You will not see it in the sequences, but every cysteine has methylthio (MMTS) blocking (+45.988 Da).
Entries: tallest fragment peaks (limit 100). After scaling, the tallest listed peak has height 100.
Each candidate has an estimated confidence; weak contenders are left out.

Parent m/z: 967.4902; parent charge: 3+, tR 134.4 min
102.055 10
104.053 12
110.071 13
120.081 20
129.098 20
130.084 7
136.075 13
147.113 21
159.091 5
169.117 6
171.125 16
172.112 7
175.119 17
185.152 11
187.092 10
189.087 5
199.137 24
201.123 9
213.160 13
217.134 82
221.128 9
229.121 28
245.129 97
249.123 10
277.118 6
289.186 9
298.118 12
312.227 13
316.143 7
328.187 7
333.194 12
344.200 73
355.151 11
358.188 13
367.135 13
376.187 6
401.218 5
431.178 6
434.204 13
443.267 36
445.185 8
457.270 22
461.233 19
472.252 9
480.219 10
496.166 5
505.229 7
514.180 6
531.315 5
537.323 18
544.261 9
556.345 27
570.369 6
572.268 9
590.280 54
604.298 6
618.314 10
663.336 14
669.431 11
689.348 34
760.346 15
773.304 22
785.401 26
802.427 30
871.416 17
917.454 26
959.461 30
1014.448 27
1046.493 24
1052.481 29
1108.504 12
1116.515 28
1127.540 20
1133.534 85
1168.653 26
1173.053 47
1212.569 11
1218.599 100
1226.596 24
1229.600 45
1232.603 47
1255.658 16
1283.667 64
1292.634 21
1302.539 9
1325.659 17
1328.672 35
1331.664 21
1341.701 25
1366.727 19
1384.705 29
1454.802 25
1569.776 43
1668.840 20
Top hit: MLVVLLQGAREEDDVVSEDLVEQDAK
Reliability: 99%
PTMs: none; Molecular formula: C123H206N32O46S; Calculated monoisotopic mass: 2899.4485 Da; Mass error: +0.1 ppm; Backbone bonds with an ion: 16 of 25; Neutral mass: 2899.449 Da
Labelled peaks:
b2	245.13
y10	1133.53
a2	217.13
b3	344.20
y5	590.28
y11	1232.60
y21(2+)	1173.05
y22(2+)	1229.60
b14	1569.78
b4	443.27
y24(2+)	1328.67
y6	689.35
y7	802.43
y19(2+)	1052.48
y20(2+)	1116.52
b5	556.35
y8	917.45
b14(2+)	785.40
y9	1046.49
y1	147.11
y12	1331.66
b15	1668.84
y4	461.23
int. LVV	312.23
int. LV	213.16
M immonium	104.05
b6	669.43
E immonium	102.06
y5-H2O	572.27
y2-NH3	201.12
int. DLV	328.19
y1-NH3	130.08
int. VSED	431.18

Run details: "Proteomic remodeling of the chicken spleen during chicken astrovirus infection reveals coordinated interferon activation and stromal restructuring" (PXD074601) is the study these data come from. This sample is of Gallus gallus origin. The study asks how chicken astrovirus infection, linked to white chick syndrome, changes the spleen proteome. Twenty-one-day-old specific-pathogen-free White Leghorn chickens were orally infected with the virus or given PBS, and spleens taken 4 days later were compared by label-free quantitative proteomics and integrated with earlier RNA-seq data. Experimental condition: strain: specific-pathogen-free White Leghorn; material: spleen; time: 4 days post-infection. Digestion protease: trypsin. Acquisition was done on Q Exactive.